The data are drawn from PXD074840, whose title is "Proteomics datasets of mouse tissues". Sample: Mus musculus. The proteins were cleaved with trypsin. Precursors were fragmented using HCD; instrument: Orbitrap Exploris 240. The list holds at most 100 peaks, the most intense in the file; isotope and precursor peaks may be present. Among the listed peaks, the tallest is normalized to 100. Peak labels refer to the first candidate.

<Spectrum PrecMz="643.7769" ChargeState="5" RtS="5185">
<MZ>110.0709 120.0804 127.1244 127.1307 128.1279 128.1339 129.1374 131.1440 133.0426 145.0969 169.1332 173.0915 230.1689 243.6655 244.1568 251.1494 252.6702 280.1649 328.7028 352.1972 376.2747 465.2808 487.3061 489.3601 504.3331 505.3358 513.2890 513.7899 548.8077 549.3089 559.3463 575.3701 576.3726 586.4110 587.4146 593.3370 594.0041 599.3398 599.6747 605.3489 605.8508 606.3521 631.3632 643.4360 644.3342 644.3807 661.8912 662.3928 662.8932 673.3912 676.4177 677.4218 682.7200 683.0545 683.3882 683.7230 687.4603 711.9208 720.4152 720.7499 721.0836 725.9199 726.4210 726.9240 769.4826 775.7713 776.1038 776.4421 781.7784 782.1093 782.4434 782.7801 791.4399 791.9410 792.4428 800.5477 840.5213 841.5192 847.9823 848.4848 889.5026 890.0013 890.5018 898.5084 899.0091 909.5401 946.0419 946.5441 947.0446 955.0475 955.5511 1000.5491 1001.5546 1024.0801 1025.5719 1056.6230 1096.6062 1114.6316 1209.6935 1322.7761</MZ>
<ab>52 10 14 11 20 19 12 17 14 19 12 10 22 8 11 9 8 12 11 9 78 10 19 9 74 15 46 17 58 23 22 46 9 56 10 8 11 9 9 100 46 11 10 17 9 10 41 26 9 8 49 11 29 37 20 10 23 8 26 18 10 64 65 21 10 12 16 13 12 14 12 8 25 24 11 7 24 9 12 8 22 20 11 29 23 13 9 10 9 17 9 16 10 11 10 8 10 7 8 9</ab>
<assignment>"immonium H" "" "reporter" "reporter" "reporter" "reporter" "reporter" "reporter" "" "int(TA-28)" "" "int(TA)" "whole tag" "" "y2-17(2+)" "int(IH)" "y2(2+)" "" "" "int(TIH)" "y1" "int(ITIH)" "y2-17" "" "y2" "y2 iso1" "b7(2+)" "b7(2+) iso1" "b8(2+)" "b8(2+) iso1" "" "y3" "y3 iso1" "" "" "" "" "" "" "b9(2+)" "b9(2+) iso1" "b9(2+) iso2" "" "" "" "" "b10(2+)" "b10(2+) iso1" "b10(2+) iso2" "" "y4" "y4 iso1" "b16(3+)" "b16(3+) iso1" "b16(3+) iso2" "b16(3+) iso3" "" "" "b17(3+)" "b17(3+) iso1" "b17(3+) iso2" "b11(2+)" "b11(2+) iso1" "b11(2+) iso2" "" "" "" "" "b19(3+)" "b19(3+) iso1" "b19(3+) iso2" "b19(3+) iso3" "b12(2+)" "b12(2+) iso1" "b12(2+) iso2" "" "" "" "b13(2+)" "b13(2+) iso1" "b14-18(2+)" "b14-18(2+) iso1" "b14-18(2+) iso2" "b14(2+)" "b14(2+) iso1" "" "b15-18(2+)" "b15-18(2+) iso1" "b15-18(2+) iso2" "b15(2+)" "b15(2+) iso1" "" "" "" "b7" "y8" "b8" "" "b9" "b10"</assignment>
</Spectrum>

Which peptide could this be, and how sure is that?
(+229.16)-RWLPAGDALLQMITIHLPSPVTAQK(+229.16) (0.99)

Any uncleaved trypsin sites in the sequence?
Cleavage was missed after R1, for a total of 1.

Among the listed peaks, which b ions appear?
b7, b8, b9, b10, b11, b12, b13, b14, b15, b16, b17 and b19.

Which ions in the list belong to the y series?
y1, y2, y3, y4 and y8.

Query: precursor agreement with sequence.
theoretical_mz=643.7766; error=+0.5 ppm.